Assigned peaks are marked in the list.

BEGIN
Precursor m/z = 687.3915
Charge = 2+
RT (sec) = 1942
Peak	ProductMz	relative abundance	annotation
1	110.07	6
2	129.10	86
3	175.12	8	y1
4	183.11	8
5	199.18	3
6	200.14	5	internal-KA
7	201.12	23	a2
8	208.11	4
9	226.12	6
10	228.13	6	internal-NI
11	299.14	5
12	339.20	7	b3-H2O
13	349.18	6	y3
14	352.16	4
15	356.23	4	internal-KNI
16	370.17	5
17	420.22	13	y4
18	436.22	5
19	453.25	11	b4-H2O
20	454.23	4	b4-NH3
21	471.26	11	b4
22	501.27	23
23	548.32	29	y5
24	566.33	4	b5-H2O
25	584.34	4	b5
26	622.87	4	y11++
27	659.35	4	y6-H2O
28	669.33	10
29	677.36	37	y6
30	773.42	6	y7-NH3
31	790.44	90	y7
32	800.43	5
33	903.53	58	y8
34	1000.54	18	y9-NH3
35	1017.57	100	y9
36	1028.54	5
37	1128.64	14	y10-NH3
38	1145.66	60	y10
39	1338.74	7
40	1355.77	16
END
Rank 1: EVKNILEKASSR
Confidence in the match: 0.99
Calculated mass: 1372.7674 Da
Bond coverage: 10 of 11
Source protein: CCR4-NOT transcription complex subunit 6-like (CNOT6L, Q96LI5)
Organism: Homo sapiens
Observed mass: 1372.768 Da

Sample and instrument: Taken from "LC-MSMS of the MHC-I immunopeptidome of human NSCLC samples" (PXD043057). The sample was taken from Homo sapiens. Experimental condition: material: lung tumor tissue; clinical group: non-small cell lung carcinoma; extract: MHC class I immunoprecipitation (W6/32), eluted peptides. Keep in mind that nobody digested this sample with a protease before measuring it. Instrument: orbitrap.